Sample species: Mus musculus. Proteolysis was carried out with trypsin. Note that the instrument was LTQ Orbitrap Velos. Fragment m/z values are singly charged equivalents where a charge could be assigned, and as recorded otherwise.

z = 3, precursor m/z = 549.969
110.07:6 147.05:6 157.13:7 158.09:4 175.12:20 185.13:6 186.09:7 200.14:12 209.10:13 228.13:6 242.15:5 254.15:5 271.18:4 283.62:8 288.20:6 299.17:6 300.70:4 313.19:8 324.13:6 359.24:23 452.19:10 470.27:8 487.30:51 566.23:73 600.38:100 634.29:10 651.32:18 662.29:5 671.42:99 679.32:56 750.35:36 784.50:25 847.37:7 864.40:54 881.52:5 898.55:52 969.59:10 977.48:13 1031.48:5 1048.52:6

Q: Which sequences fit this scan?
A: AHDQNLANLALQALR (very high)

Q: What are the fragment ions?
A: 600.38 = y5; 671.42 = y6; 566.23 = b5; 679.32 = b6; 864.40 = b8; 898.55 = y8; 487.30 = y4; 750.35 = b7; 784.50 = y7; 359.24 = y3; 175.12 = y1; 651.32 = a6; 977.48 = b9; 209.10 = b2; 200.14 = internal NL-CO; 452.19 = b4; 969.59 = y9; 313.19 = internal ALQ; 470.27 = y4-NH3; 283.62 = b5²⁺; 157.13 = internal LA-CO; 847.37 = b8-NH3; 186.09 = internal AN; 299.17 = internal NLA; 324.13 = b3; 1048.52 = b10; 288.20 = y2; 110.07 = Imm-H; 185.13 = internal LA; 228.13 = internal NL; 242.15 = internal LQ; 881.52 = y8-NH3; 662.29 = b6-NH3; 158.09 = y1-NH3; 271.18 = y2-NH3; 300.70 = y5²⁺

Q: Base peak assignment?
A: m/z 600.38 is labelled y5, which refers to the last 5 residues (LQALR), charge 1+.

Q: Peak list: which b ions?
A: b2, b3, b4, b5, b6, b7, b8, b9 and b10.

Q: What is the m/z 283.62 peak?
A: The peak at m/z 283.62 comes from b5²⁺, that is, the first 5 residues (AHDQN), charge 2+.